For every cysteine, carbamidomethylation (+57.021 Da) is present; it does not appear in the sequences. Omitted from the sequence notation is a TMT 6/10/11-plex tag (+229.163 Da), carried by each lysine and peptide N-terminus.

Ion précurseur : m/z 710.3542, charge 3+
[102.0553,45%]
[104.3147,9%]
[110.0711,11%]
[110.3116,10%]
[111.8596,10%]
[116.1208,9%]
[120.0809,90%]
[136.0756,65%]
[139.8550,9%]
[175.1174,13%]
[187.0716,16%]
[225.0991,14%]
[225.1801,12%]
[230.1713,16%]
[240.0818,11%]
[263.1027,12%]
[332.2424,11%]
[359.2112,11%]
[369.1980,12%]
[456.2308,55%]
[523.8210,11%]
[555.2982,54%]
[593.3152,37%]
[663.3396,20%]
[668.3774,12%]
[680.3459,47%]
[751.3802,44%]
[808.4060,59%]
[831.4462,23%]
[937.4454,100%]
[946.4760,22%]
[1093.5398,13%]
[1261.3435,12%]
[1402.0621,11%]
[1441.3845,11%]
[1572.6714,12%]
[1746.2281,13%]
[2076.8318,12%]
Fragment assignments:
102.0553: Imm-E
110.0711: Imm-H
120.0809: Imm-F
136.0756: Imm-Y
175.1174: y1
187.0716: int GE
225.0991: int SH
230.1713: intact tag
263.1027: int FD
359.2112: b1
369.1980: y3
456.2308: y4
555.2982: y5
593.3152: b3
668.3774: y6
680.3459: b4
751.3802: b5
808.4060: b6
831.4462: y7
937.4454: b7
946.4760: y8
1093.5398: y9
Putative peptide: EYASAGEVFDYLVSHGR
Match confidence: 99%
PTMs: only the fixed ones | Molecular formula: C93[13C]4H142N23[15N]O30 | Explained intensity: 81% | Organism: Homo sapiens | Neutral mass: 2128.041 Da

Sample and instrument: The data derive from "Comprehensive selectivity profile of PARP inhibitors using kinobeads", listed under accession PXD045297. Taxon: Homo sapiens. Sample conditions: material: lysate mix of HEK293, K-562, HepG2 cells and placenta; method: kinobeads pull-down, TMT labelled. Protease used: trypsin.